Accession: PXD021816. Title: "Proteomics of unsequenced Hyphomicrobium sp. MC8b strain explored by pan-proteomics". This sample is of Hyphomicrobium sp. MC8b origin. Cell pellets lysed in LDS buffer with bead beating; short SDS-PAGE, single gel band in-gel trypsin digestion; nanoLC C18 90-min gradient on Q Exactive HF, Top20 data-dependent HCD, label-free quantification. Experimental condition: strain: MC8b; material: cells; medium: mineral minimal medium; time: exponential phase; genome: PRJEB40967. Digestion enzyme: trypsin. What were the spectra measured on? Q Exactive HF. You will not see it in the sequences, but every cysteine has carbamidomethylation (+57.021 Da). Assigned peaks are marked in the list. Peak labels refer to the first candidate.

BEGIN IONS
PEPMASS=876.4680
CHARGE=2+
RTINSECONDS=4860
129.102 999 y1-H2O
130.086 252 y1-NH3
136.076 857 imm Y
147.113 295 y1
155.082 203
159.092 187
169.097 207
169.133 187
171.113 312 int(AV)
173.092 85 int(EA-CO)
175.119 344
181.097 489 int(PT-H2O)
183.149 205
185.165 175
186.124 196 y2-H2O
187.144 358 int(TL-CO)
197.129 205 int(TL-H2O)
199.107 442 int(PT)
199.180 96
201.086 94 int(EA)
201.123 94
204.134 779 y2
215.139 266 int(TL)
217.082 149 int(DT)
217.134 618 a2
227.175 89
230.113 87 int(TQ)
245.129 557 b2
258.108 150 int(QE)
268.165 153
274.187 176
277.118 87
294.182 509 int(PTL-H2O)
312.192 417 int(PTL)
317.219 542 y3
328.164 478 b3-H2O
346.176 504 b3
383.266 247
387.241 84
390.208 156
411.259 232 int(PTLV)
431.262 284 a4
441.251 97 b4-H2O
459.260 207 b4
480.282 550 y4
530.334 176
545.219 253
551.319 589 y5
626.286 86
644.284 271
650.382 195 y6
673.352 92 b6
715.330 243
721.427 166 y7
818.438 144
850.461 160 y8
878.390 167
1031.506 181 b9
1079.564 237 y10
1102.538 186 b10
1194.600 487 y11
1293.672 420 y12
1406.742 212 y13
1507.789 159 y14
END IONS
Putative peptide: FPTLVDTQEAVAYLGK
P(correct): 99%
Also possible: n/a
Mods: none
Monoisotopic mass: 1750.9142 Da
Intensity explained: 78%
Bond coverage: 13 of 15
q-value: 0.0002
Neutral mass: 1750.921 Da
Residues the ladder does not order: F1-P2, T7-Q8